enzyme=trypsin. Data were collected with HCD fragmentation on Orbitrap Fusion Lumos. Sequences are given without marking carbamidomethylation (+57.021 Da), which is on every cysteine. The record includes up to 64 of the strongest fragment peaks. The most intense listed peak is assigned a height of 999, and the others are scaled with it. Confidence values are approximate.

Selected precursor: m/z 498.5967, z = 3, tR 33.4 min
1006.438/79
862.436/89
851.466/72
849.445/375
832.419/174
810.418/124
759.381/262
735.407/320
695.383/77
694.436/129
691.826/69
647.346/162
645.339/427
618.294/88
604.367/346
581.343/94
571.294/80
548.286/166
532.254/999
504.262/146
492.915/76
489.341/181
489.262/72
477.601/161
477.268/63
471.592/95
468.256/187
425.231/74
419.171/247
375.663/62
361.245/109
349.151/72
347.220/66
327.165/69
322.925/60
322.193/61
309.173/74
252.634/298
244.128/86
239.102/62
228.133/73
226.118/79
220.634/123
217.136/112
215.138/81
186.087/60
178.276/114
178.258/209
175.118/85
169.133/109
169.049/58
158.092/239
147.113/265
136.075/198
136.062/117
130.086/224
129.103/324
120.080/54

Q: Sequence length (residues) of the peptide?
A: It has 12 residues.

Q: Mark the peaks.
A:
b4+: 532.254
b5+: 645.339
y7+: 849.445
y5+: 604.367
y1-H2O+: 129.103
y6+: 735.407
y1+: 147.113
b6+: 759.381
b3+: 419.171
y1-NH3+: 130.086
b4-CH4SO+: 468.256
y4+: 489.341
y7-NH3+: 832.419
a4+: 504.262
y3+: 361.245
b5-CH4SO+: 581.343
internal DK: 244.128
internal TL: 215.138
b6-CH4SO+: 695.383
y7++: 425.231
internal LN: 228.133
p-CH4SO+++: 477.268

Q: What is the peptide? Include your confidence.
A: M[Oxidation]RDILNMDKTLK
ID confidence: 0.99

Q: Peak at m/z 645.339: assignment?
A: m/z 645.339 is assigned as b5+, that is, the first 5 residues (MRDIL), charge 1+.

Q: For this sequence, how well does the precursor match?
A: The expected m/z is 498.5987, making the error -3.9 ppm.

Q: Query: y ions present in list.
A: y1, y3, y4, y5, y6 and y7.